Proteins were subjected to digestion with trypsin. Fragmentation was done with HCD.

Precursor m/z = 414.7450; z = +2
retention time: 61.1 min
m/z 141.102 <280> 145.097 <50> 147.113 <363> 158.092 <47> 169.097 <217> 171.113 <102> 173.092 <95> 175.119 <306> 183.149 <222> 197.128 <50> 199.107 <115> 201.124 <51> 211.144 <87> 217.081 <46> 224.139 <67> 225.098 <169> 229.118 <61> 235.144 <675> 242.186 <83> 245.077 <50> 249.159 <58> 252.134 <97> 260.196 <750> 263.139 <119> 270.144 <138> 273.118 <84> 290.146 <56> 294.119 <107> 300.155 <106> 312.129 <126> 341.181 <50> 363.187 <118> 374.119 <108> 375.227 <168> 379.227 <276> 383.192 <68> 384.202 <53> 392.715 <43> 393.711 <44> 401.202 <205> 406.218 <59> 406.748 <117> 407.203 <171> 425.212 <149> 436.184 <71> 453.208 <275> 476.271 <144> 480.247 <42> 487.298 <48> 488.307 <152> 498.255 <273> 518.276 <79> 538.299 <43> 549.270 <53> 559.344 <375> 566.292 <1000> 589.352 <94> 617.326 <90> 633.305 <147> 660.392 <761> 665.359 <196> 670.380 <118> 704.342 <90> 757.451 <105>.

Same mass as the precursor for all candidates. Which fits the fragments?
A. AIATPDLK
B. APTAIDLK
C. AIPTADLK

B (APTAIDLK).

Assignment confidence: 0.99
Fragment matches: {"147.113": "y1", "260.196": "y2", "375.227": "y3", "488.307": "y4", "559.344": "y5", "660.392": "y6", "757.451": "y7", "379.227": "y7++", "169.097": "b2", "270.144": "b3", "341.181": "b4", "242.186": "y2-H2O", "252.134": "b3-H2O", "141.102": "a2", "300.155": "internal-AID", "401.202": "internal-TAID", "498.255": "internal-PTAID"}